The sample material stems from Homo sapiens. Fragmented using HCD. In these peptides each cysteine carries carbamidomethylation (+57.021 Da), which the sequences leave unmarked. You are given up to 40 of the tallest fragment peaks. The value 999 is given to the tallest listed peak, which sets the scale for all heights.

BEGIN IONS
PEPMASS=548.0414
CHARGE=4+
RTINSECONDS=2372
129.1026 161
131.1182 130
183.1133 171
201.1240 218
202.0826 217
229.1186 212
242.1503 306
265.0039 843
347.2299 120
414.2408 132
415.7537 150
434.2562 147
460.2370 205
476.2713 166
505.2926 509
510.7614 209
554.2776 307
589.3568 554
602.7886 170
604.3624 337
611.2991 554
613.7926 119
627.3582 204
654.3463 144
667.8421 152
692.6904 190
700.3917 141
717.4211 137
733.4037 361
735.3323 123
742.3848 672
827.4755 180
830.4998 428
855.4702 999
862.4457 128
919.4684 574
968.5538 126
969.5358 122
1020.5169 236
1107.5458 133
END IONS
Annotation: y3+ = 434.2562; y4+ = 505.2926; y5+ = 604.3624; y6+ = 733.4037; y7+ = 862.4457; y8+ = 919.4684; y8++ = 460.2370; y9+ = 1020.5169; y9++ = 510.7614; y10+ = 1107.5458; y10++ = 554.2776; y11++ = 611.2991; y12++ = 667.8421; b7+ = 742.3848; b8+ = 855.4702; b9+ = 968.5538; y1-H2O+ = 129.1026; y11-NH3++ = 602.7886; b9-NH3++ = 476.2713; a8+ = 827.4755; internal-SL-H2O = 183.1133; internal-SL = 201.1240; internal-NS = 202.0826; internal-EV = 229.1186
Top hit: [+42.0106]-GNSLRTALINSTGEEVAMRK [almost certain, 99%]
Molecular formula: C90H157N29O32S
Share of listed intensity explained: 65%
Protein's organism: Homo sapiens